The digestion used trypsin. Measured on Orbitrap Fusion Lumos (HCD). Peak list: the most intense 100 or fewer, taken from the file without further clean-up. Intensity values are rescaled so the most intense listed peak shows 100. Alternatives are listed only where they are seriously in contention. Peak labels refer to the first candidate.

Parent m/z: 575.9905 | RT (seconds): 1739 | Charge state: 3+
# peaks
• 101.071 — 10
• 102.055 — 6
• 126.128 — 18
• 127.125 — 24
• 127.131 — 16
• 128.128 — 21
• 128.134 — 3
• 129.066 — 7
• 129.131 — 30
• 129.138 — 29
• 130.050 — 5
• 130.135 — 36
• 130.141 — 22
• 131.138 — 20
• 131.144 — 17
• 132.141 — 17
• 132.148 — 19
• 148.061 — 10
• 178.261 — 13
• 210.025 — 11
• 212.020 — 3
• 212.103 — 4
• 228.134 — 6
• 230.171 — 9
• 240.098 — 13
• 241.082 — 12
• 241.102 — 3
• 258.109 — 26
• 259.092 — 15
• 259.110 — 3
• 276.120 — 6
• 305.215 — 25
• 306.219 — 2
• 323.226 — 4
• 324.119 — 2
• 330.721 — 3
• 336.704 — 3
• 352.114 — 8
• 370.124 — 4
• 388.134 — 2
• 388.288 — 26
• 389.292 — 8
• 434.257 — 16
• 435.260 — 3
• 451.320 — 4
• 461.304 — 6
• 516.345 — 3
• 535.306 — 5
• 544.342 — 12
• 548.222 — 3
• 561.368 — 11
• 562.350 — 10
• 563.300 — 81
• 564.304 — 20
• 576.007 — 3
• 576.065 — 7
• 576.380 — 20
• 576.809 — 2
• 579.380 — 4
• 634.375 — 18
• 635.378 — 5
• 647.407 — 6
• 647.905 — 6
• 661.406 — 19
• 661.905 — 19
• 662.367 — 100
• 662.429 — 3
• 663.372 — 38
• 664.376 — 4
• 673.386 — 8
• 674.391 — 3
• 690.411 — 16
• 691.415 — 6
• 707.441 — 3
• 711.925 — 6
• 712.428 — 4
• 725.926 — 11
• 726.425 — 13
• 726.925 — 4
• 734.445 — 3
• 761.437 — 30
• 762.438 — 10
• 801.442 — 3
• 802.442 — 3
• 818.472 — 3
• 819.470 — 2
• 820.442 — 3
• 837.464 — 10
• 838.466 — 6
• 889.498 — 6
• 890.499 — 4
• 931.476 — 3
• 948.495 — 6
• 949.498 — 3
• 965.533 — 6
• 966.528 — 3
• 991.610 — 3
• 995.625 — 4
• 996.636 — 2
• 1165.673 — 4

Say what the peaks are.
148.06: y1 +E, 276.12: y2 +Q, 837.46: y4 +K[TMTpro]E, 965.53: y5 +Q, 434.26: b1 +[TMTpro]-E, 563.30: b2 +E, 662.37: b3 +V, 761.44: b4 +V, 889.50: b5 +Q, 661.41: b6²⁺ +K[TMTpro], 725.93: b7²⁺ +E, 130.05: y1-H2O, 258.11: y2-H2O, 259.09: y2-NH3, 388.13: y3-NH3, 820.44: y4-NH3, 948.50: y5-NH3, 535.31: a2, 634.38: a3, 228.13: internal-VQ, 544.34: internal-K[TMTpro]E-H2O, 561.37: internal-QK[TMTpro], 562.35: internal-K[TMTpro]E, 690.41: internal-QK[TMTpro]E, 818.47: internal-QK[TMTpro]EQ, 101.07: imm. Q, 102.06: imm. E, 305.22: tag ion, 126.13: reporter ion, 127.13: reporter ion, 127.13: reporter ion, 128.13: reporter ion, 128.13: reporter ion, 129.13: reporter ion, 129.14: reporter ion, 130.14: reporter ion, 130.14: reporter ion, 131.14: reporter ion, 131.14: reporter ion, 132.14: reporter ion, 132.15: reporter ion, 259.11: y2-H2O iso1, 306.22: tag ion iso1, 435.26: b1 iso1, 564.30: b2 iso1, 635.38: a3 iso1, 661.91: b6²⁺ iso1, 663.37: b3 iso1, 664.38: b3 iso2, 691.42: internal-QK[TMTpro]E iso1, 726.43: b7²⁺ iso1, 726.93: b7²⁺ iso2, 762.44: b4 iso1, 819.47: internal-QK[TMTpro]EQ iso1, 838.47: y4 iso1, 890.50: b5 iso1, 949.50: y5-NH3 iso1, 966.53: y5 iso1

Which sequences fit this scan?
[TMTpro]-EEVVQK[TMTpro]EQE [99%]

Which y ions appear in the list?
y1, y2, y4 and y5.

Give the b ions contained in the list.
b1, b2, b3, b4, b5, b6 and b7.

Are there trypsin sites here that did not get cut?
The count is 1, after K6.